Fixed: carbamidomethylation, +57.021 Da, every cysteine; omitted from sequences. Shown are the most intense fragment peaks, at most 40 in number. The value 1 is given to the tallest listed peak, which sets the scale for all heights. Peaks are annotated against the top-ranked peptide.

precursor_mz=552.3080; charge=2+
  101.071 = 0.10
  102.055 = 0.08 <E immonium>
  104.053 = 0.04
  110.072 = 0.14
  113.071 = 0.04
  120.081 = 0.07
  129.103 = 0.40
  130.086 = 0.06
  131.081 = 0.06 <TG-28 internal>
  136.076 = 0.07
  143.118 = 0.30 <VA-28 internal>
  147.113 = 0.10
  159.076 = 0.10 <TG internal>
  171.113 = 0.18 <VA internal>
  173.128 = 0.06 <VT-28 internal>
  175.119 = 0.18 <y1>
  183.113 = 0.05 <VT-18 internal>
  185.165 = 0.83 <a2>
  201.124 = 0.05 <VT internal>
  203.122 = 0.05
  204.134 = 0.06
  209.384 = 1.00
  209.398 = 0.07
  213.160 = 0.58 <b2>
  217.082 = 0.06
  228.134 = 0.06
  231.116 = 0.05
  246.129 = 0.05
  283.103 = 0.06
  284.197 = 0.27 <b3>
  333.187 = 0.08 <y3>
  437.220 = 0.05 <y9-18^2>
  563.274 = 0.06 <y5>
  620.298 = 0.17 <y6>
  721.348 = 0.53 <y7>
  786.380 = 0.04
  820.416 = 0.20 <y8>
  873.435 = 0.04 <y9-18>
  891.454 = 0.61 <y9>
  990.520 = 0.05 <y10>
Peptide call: IVAVTGTEASR, 99%
Molecular formula: C46H82N14O17
Calculated mass: 1102.5982 Da
Matched intensity: 64%
Cleavages seen: 8 of 10
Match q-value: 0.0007
Residues the ladder does not order: T7-E8, A9-S10

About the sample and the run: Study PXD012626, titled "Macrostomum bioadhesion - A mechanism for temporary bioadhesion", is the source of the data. Sample: Macrostomum lignano. Recorded for this sample: strain: DV1. The peptides come from proteins digested with trypsin. Acquisition: HCD on Q Exactive.